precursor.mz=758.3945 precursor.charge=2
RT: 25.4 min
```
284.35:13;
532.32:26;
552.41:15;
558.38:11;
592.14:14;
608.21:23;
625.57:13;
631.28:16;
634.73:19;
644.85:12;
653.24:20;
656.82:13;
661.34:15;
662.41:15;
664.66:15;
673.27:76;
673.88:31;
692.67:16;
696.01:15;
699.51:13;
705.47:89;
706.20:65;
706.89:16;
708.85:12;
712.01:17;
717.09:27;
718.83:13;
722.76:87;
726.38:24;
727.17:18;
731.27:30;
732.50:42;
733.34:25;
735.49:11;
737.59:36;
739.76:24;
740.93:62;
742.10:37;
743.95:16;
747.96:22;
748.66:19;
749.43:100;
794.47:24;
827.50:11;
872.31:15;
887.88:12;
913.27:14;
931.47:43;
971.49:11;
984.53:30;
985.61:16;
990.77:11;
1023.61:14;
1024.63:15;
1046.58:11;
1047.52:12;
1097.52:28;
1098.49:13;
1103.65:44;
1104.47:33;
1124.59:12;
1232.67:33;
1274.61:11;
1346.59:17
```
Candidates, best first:
1) AVLEGDHYVLNGTK, confident
PTMs: none
Chemical formula: C67H106N18O22
Calculated monoisotopic mass: 1514.7729 Da
Error: +1.0 ppm
Share of listed intensity explained: 32%
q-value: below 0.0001
Source protein: Acyl-CoA dehydrogenase (B2M23_01180, A0AAC9W1U1)
Organism: Eubacterium limosum
Precursor neutral mass: 1514.774 Da
Residues whose order the peaks leave open: A1-V2, N11-K14
Fragment assignments:
prec-H2O++: 749.43
y12++: 673.27
y10: 1103.65
y8: 931.47
y11: 1232.67
y10 isotope: 1104.47
b9: 984.53
b10: 1097.52
y5: 532.32
y7: 794.47
y6: 631.28
b9 isotope: 985.61
y10++: 552.41
b10 isotope: 1098.49
b3: 284.35
y9: 1046.58

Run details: The material is from Eubacterium limosum. Sample details: strain: ATCC 8486; genome: CP019962.1; material: cells; treatment: gamma-butyrobetaine as growth substrate; dose: 50 mM; medium: defined anaerobic low salt medium. The proteins were cleaved with trypsin. Data were collected on Orbitrap Fusion. Low-resolution MS/MS; allow 0.5 m/z on fragment masses.